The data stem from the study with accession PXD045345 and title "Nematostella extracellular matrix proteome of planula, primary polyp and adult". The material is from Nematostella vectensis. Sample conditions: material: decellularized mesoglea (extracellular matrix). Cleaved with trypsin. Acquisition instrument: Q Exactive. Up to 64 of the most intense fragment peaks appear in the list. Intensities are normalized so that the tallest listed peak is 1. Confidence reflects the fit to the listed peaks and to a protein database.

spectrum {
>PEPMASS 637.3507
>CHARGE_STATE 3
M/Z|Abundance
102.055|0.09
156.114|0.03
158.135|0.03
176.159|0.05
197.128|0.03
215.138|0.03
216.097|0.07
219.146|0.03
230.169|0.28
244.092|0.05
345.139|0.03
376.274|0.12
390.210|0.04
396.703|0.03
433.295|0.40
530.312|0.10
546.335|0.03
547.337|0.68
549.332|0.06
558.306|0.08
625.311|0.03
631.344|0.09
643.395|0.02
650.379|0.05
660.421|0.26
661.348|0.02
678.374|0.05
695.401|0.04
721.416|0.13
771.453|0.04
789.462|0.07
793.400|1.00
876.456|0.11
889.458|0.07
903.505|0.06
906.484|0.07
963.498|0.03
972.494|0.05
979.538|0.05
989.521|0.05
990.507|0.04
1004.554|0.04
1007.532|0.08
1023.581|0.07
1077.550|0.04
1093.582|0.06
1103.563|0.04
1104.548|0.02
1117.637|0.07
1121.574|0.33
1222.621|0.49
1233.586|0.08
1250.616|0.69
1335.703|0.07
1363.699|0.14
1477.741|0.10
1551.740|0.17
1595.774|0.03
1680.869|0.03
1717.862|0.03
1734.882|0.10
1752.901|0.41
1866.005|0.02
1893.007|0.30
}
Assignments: y1 = 376.274, y2 = 433.295, y3 = 547.337, y4 = 660.421, y5 = 789.462, y6 = 903.505, y7 = 1004.554, y8 = 1117.637, b2 = 549.332, b3 = 678.374, b4 = 793.400, b5 = 906.484, b6 = 1007.532, b7 = 1121.574, b8 = 1250.616, b9 = 1363.699, b10 = 1477.741, y3-NH3 = 530.312, y4-NH3 = 643.395, y5-H2O = 771.453, b3-NH3 = 661.348, b5-NH3 = 889.458, b6-H2O = 989.521, b6-NH3 = 990.507, b7-H2O = 1103.563, b7-NH3 = 1104.548, b8-NH3 = 1233.586, a3 = 650.379, a6 = 979.538, a7 = 1093.582, a8 = 1222.621, a9 = 1335.703, precursor-H2O 3+ = 631.344, internal IT-H2O = 197.128, internal IT = 215.138, internal TN = 216.097, internal NE = 244.092, internal TNE = 345.139, imm. E = 102.055, cleaved tag = 230.169
Candidates:
1. [TMT6plex]-YREDITNELNGK[TMT6plex] (99%)
Mods: a TMT 6/10/11-plex tag on the N-terminus and a TMT 6/10/11-plex tag on K12 | Calculated mass: 1909.0311 Da | Backbone bonds with an ion: 10 of 11 | From protein: 14-3-3 domain-containing protein (NEMVEDRAFT_v1g165473, A7S252) | Position in protein: 88-99 | Protein's organism: Nematostella vectensis | Neutral mass: 1909.030 Da